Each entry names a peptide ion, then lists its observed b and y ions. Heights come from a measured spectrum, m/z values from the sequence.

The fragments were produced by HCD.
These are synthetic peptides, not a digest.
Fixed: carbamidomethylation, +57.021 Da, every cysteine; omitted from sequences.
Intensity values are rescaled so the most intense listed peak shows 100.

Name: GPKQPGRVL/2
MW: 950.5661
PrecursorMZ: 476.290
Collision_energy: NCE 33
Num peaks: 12
132.102 1 y1
155.081 13 b2
231.170 1 y2
283.176 14 b3
361.209 3 b7²⁺
399.253 3 y7²⁺
411.235 25 b4
444.293 3 y4
447.780 3 y8²⁺
541.346 100 y5
669.404 30 y6
797.499 18 y7

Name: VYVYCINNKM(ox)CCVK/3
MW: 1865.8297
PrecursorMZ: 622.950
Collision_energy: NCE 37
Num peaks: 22
136.075 100 imm Y
147.113 8 y1
246.181 4 y2
263.139 36 b2
362.207 1 b3
406.212 4 y3
421.190 1 y6²⁺
478.212 1 y7²⁺
535.233 1 y8²⁺
566.242 8 y4
591.775 2 y9²⁺
671.790 5 y10²⁺
685.301 1 b5
713.278 4 y5
753.322 4 y11²⁺
802.856 1 y12²⁺
841.373 2 y6
884.388 1 y13²⁺
955.416 3 y7
1069.459 5 y8
1182.543 3 y9
1342.573 1 y10

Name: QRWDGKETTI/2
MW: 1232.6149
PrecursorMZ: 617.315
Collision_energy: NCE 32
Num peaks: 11
132.102 13 y1
233.150 63 y2
285.167 32 b2
450.720 34 b7²⁺
501.244 63 b8²⁺
551.767 42 b9²⁺
586.273 100 b4
643.295 52 b5
771.390 78 b6
900.432 82 b7
1001.480 19 b8

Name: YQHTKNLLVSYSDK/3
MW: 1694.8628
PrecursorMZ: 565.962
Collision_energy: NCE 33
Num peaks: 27
147.113 21 y1
262.140 19 y2
292.129 20 b2
329.669 2 b5²⁺
349.172 37 y3
349.671 1 y6²⁺
386.690 13 b6²⁺
429.188 9 b3
443.233 28 b7²⁺
499.775 16 b8²⁺
512.235 25 y4
530.236 7 b4
549.309 2 b9²⁺
583.824 3 y10²⁺
599.267 90 y5
634.348 4 y11²⁺
658.331 5 b5
698.336 100 y6
702.878 28 y12²⁺
772.374 10 b6
811.420 31 y7
885.458 17 b7
924.504 7 y8
998.542 5 b8
1038.547 7 y9
1166.642 3 y10
1267.689 3 y11

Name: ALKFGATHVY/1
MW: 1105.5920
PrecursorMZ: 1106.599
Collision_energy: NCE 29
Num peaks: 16
185.128 2 b2
281.150 2 y2
313.223 2 b3
418.208 27 y3
460.292 5 b4
517.313 5 b5
519.256 19 y4
588.350 12 b6
590.293 7 y5
647.315 19 y6
689.398 21 b7
794.383 20 y7
826.457 60 b8
922.478 16 y8
925.525 100 b9
1035.562 2 y9

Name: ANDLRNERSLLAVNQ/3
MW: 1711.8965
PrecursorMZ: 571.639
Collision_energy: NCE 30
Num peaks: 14
147.076 29 y1
186.087 1 b2
261.119 14 y2
360.188 1 y3
414.198 1 b4
528.763 1 b9²⁺
572.309 15 y10²⁺
585.305 5 b10²⁺
641.847 21 b11²⁺
677.365 100 b12²⁺
684.342 1 b6
726.900 53 b13²⁺
783.921 54 b14²⁺
813.385 1 b7

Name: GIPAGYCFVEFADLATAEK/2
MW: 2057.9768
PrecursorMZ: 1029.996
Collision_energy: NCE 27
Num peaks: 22
147.113 20 y1
268.166 30 b3
276.155 15 y2
339.203 26 b4
347.193 14 y3
396.224 29 b5
448.240 29 y4
519.277 25 y5
559.287 42 b6
632.361 20 y6
719.318 12 b7
747.388 33 y7
818.425 28 y8
866.387 12 b8
944.943 100 y17²⁺
965.494 61 y9
1094.536 73 y10
1193.605 29 y11
1340.673 38 y12
1500.704 48 y13
1663.767 17 y14
1720.789 28 y15